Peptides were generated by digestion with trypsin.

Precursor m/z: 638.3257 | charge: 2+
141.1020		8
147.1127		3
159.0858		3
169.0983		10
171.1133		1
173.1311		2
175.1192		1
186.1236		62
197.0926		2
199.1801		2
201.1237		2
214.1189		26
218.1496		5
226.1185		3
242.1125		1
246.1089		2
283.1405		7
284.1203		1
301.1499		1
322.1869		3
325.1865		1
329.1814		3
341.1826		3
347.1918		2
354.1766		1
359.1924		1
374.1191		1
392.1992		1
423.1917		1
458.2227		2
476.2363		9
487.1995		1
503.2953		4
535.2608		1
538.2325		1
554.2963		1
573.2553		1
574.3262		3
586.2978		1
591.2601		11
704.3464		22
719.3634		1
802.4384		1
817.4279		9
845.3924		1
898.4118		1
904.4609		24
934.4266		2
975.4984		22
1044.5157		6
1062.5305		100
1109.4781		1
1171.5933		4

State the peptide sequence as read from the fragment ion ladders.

The precursor appears at m/z 638.3257 with charge 2+; its neutral mass is 1274.637 Da.

Starting from water plus a proton (19.018), the y series reads from the C-terminus:
y1 147.1127: +128.0949 = K
y2 218.1496: +71.0369 = A
y3 347.1918: +129.0422 = E
y4 476.2363: +129.0445 = E
y5 591.2601: +115.0238 = D
y6 704.3464: +113.0863 = L/I
y7 817.4279: +113.0815 = L/I
y8 904.4609: +87.0330 = S
y9 975.4984: +71.0375 = A
y10 1062.5305: +87.0321 = S
MH+ exceeds the last y ion by 213.11, corresponding to possibly G + R, or N + V (order not shown)

b series | from N-terminus | start H+ (1.007):
b2 214.1189: +213.1116 = possibly G + R, or N + V (order not shown)
b3 301.1499: +87.0310 = S

What the steps support is [213.1116]SASLLDEEAK; they leave the rest open. Any L could be I.

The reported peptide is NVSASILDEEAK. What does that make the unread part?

NV weighs 213.111, for the gap of 213.1116.
Whole peptide: calculated 1274.635 Da, measured 1274.637.

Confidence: very strong, 99%
Ion assignments:
147.1127 y1
218.1496 y2
347.1918 y3
476.2363 y4
591.2601 y5
704.3464 y6
817.4279 y7
904.4609 y8
975.4984 y9
1062.5305 y10
214.1189 b2
301.1499 b3
201.1237 y2-17
329.1814 y3-18
458.2227 y4-18
573.2553 y5-18
1044.5157 y10-18
197.0926 b2-17
283.1405 b3-18
284.1203 b3-17
354.1766 b4-18
554.2963 b6-18
186.1236 a2
246.1089 internal-SAS
359.1924 internal-SASI
374.1191 internal-DEE
487.1995 internal-LDEE